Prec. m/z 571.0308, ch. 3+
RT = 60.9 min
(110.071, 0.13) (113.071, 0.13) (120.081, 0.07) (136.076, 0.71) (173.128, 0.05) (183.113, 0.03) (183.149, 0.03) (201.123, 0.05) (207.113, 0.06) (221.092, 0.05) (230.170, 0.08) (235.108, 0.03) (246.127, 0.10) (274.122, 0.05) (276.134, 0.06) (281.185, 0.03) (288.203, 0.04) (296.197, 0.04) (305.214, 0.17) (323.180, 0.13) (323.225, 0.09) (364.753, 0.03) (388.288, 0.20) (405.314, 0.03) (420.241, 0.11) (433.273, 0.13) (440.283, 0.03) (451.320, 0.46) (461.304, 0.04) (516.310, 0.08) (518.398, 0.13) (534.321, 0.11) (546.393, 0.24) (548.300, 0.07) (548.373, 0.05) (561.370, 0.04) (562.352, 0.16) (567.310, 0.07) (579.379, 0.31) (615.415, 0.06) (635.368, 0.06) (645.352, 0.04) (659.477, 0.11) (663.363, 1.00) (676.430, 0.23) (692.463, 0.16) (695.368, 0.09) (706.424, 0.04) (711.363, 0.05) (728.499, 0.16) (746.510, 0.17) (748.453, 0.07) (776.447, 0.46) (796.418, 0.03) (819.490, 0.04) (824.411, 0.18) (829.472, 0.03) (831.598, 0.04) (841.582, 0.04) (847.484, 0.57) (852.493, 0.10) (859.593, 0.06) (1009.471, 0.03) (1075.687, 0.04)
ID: K(+304.21)LLSLC(+57.02)LQK(+304.21) - 90%; (+304.21)-KLLSLC(+57.02)LQK(+304.21) - 5%
The fragments leave the site open.
Modified residues: a TMTpro tag on K1, carbamidomethylation on C6 and a TMTpro tag on K9; Calculated monoisotopic mass: 1710.0723 Da; Error: -1.0 ppm; Matched intensity: 29%; Backbone bonds with an ion: 7 of 8; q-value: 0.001; Protein: STE20/SPS1-related proline-alanine-rich protein kinase (Stk39, O88506); Location: 321-329; Species: Rattus norvegicus; Observed mass: 1710.071 Da
Fragment annotation, taking the likeliest candidate: 451.320 y1; 579.379 y2; 692.463 y3; 852.493 y4; 546.393 b2; 659.477 b3; 746.510 b4; 859.593 b5; 561.370 y2-H2O; 562.352 y2-NH3; 728.499 b4-H2O; 364.753 b4-H2O(2+); 841.582 b5-H2O; 405.314 a1; 518.398 a2; 831.598 a5; 305.214 whole tag

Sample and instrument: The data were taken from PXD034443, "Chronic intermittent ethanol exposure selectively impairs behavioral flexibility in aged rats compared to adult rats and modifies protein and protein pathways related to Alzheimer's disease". Taxon: Rattus norvegicus. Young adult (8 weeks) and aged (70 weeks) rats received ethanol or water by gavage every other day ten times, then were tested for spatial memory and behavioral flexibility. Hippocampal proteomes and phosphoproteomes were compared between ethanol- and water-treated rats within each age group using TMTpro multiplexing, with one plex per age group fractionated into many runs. Conditions of this sample: material: hippocampus; time: young adult (8 weeks old at start); tmt mix: ethanol gavage and water gavage rats; fraction: 22. The enzyme used for digestion was trypsin. Instrument used: Q Exactive HF.